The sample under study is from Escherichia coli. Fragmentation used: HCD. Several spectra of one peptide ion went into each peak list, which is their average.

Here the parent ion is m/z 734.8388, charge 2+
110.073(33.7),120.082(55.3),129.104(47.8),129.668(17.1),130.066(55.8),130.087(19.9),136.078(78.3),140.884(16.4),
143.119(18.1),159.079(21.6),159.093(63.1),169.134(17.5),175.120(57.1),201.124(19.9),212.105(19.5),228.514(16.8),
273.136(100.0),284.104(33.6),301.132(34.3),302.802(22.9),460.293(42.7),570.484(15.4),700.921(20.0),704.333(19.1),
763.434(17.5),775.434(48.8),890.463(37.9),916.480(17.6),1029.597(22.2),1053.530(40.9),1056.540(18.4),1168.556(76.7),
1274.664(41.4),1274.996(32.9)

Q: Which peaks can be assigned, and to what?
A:
m/z 136.078: immonium Y
m/z 159.093: immonium W
m/z 175.120: y1
m/z 201.124: int(SL)
m/z 273.136: a2
m/z 284.104: b2-NH3
m/z 301.132: b2
m/z 460.293: y4
m/z 775.434: y7
m/z 890.463: y8
m/z 1053.530: y9
m/z 1168.556: y10

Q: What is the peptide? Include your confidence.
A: NWDYDSLDAITR (99%)

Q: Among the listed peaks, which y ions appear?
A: y1, y4, y7, y8, y9 and y10.

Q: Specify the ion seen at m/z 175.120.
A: The ion observed at m/z 175.120 is y1. It represents the last residue (R), charge 1+.